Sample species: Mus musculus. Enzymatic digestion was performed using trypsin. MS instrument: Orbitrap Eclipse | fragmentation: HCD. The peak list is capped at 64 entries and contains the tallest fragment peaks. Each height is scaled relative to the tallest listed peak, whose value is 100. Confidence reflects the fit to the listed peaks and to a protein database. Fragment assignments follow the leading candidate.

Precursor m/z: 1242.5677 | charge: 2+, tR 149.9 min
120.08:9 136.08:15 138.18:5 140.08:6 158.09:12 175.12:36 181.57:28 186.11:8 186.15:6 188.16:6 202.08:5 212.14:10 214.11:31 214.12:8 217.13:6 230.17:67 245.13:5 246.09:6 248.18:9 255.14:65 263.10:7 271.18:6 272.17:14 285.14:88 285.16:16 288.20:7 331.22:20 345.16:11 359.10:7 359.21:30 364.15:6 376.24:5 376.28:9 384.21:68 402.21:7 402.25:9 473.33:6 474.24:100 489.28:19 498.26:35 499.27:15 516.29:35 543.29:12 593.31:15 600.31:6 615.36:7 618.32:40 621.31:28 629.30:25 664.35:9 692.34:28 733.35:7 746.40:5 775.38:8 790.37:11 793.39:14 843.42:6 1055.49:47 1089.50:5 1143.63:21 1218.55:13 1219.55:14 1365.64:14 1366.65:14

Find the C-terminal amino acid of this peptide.
The residue is arginine (R).

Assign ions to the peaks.
imm F 120.08
imm Y 136.08
y1-NH3 158.09
y1 175.12
whole tag 230.17
y2-NH3 271.18
y2 288.20
a1 331.22
b1 359.21
internal-TFD 364.15
b2 474.24
y4 489.28
a3 593.31
y5-H2O 600.31
y5 618.32
b3 621.31
a4 664.35
b4 692.34
y6 733.35
b5-H2O 775.38
b5 793.39
b7 1055.49
y9-CH4SO 1089.50
b8 1218.55
b8 13C 1219.55
y11-CH4SO 1365.64
y11-CH4SO 13C 1366.65

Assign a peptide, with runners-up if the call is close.
#1 (tmt)-EDFATFDYILC(cam)M(ox)DESNLR, 0.99

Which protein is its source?
Low molecular weight phosphotyrosine protein phosphatase (Acp1, Q9D358), residues 81 to 98.